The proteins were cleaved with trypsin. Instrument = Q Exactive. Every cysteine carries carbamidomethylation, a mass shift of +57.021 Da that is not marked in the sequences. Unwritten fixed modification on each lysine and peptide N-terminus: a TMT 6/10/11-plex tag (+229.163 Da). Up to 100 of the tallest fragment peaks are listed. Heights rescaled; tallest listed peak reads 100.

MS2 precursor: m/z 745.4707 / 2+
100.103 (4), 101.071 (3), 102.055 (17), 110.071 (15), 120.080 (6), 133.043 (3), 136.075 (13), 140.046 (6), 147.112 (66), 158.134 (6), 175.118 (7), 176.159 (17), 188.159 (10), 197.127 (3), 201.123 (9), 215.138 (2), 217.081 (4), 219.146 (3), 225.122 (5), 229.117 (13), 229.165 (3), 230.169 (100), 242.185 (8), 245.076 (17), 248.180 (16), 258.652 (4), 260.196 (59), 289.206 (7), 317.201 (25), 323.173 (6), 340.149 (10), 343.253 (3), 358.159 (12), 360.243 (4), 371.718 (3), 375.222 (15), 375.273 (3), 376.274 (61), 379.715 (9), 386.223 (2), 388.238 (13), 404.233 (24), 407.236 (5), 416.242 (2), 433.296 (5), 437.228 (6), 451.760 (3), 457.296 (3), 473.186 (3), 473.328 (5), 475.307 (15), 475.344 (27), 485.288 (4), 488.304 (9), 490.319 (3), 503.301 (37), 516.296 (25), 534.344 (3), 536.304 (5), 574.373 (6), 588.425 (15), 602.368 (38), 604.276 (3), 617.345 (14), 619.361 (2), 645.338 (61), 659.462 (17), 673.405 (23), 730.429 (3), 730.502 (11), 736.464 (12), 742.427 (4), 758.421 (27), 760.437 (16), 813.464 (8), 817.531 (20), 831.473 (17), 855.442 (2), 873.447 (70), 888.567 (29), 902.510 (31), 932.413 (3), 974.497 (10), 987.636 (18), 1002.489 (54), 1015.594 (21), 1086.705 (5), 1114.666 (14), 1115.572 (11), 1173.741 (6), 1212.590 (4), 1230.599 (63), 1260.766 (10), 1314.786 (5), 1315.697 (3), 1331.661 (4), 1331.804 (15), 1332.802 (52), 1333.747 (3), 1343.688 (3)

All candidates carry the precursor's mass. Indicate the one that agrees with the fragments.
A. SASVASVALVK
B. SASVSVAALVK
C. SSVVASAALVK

It is C, SSVVASAALVK. The b and y ions that match come to 11 for A, 13 for B and 20 for C.

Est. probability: 99%
Annotation: [(230.169, "tag ion"), (376.274, "y1"), (602.368, "b4"), (503.301, "b3"), (902.510, "b8"), (888.567, "y7"), (475.344, "y2"), (317.201, "b1"), (404.233, "b2"), (673.405, "b5"), (1015.594, "b9"), (817.531, "y6"), (987.636, "y8"), (831.473, "b7"), (659.462, "y4"), (760.437, "b6"), (588.425, "y3"), (475.307, "a3"), (1114.666, "b10"), (736.464, "precursor-H2O²⁺"), (730.502, "y5"), (813.464, "b7-H2O"), (289.206, "a1"), (1173.741, "y10"), (574.373, "a4"), (1086.705, "y9"), (485.288, "b3-H2O"), (742.427, "b6-H2O"), (386.223, "b2-H2O")]